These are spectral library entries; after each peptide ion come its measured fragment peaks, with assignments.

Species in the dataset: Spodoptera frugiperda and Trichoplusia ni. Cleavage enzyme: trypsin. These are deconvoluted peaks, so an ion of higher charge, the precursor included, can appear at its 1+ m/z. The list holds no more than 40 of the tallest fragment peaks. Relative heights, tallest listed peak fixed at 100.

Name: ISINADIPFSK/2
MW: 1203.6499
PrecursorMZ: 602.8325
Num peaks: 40
110.07 38
120.08 83 F immonium
129.10 75 y1-H2O
130.09 36 y1-NH3
136.08 53
147.11 43 y1
158.09 23 internal-NA-CO
173.13 57 a2
175.12 73
181.06 8
183.06 14
183.11 26 b2-H2O
183.15 10
186.09 23 internal-NA
187.11 9
187.14 10
197.13 24
199.18 23
201.12 95 b2
215.14 21
228.13 11 internal-IN
229.12 54 internal-DI
233.17 10
234.14 30 y2
258.09 14
263.14 9
285.16 11
294.18 10
343.16 9
375.23 10
381.21 9 y3
478.27 100 y4
551.26 56
591.35 10 y5
650.33 9
664.40 9
777.42 10 y7
784.46 9
891.45 21 y8
1020.52 21
Posterior probability: 0.99

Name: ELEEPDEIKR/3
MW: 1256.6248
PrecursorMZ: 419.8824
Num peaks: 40
110.07 4
120.08 4
129.07 10
129.10 8
130.05 3
141.07 6
147.11 3
167.08 3
175.12 27 y1
181.10 4
183.06 5
183.15 3
185.09 6 internal-PD-CO
195.08 8
197.13 55
209.09 6
213.09 20 internal-PD
215.14 20 a2
225.12 10 b2-H2O
231.10 12 internal-EE-CO
241.08 12 internal-EE-H2O
243.13 3 b2
245.08 5 internal-DE
259.09 6 internal-EE
286.19 3 y2-NH3
303.21 14 y2
324.12 3 internal-EPD-H2O
342.13 9 internal-EPD
416.30 15 y3
470.27 2
527.33 11 y4-H2O
545.34 26 y4
642.36 2 y5-H2O
643.34 3 y5-NH3
660.37 45 y5
739.41 8 y6-H2O
757.42 100 y6
868.45 23 y7-H2O
979.49 6
997.50 5 y8-H2O
Posterior probability: 0.99

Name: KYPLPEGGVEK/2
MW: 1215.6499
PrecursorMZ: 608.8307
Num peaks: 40
110.07 7
129.10 100 y1-H2O
130.09 5 y1-NH3
133.04 13
136.08 18 Y immonium
143.12 13
147.11 10 y1
157.13 4
171.08 4
171.11 5
175.12 16
180.10 4
183.11 4
183.15 21
185.13 6
211.14 10
227.10 4
237.12 19
247.14 9
265.12 6
274.15 6 b2-H2O
292.17 9 b2
412.22 5
440.21 12 internal-PEGGV
458.24 17
489.27 11 y5
569.26 9 internal-PEGGVE
586.30 4
650.35 4
697.36 5 y7-H2O
699.38 6
715.36 76 y7
751.34 6
786.41 11
828.45 7 y8
887.46 11
925.50 41 y9
951.44 6
1047.49 9
1088.57 6 y10
Posterior probability: 0.99

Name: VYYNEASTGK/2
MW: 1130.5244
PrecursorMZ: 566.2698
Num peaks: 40
110.07 9
119.05 2
129.10 16 y1-H2O
130.09 5 y1-NH3
136.08 100 Y immonium
147.11 8 y1
173.09 2
175.12 5
186.12 3 y2-H2O
204.13 8 y2
218.15 2
226.12 2
235.14 51 a2
244.09 6 internal-NE
246.16 2
258.14 2
261.09 2
263.14 13 b2
278.11 6 internal-YN
299.14 8 internal-YY-CO
301.13 6
305.18 11 y3
315.13 5 internal-NEA
327.13 2 internal-YY
339.17 2
392.21 14 y4
407.15 4 internal-YNE
433.17 2
444.24 4
461.16 2
463.25 11 y5
478.19 2 internal-YNEA
574.28 2 y6-H2O
592.29 7 y6
689.31 3 y7-NH3
706.34 13 y7
852.38 2 y8-NH3
869.40 24 y8
1032.46 6 y9
1131.59 2
Posterior probability: 0.99

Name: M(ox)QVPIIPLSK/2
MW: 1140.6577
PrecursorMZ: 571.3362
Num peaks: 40
110.07 9
120.08 18
129.10 13 y1-H2O
130.09 6 y1-NH3
147.11 11 y1
165.07 33
175.12 9
183.06 5
183.15 17 internal-PI-CO
185.17 7
195.08 5
199.18 37 internal-II-CO
211.14 27 internal-PI
212.10 14 b2-CH4SO
216.13 9 y2-H2O
227.18 22 internal-II
234.12 6
234.14 36 y2
237.13 7
242.15 10
259.07 23 b2-NH3
266.11 6
276.10 49 b2
283.14 7
283.18 6
298.18 11 internal-PLS
311.17 32 b3-CH4SO
324.23 11 internal-PII
333.21 7
375.17 42 b3
426.27 7 y4-H2O
444.28 100 y4
448.24 11
557.37 10 y5
559.27 7
675.37 11
767.50 39 y7
786.40 6
916.51 8
1142.68 16
Posterior probability: 0.99

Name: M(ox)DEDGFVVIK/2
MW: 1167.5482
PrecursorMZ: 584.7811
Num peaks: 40
110.07 57
120.08 20 F immonium
124.04 19
129.10 59 y1-H2O
130.09 58 y1-NH3
147.11 100 y1
172.07 71
175.12 22
185.16 62
199.07 25 b2-CH4SO
199.18 16
212.07 16
213.16 36
217.06 21
223.16 19
229.09 73
245.08 17
251.15 46
260.20 48 y2
262.14 14
263.07 30 b2
285.13 20
320.12 18 internal-DGF
359.27 29 y3
363.19 22
364.23 24
419.19 20 internal-DGFV
458.33 14 y4
459.25 15
591.30 21
648.35 35
662.42 18 y6
704.38 32
712.34 24
746.30 16 b7-CH4SO
761.43 71
777.45 17 y7
825.43 28
841.44 60
954.53 15
Posterior probability: 0.99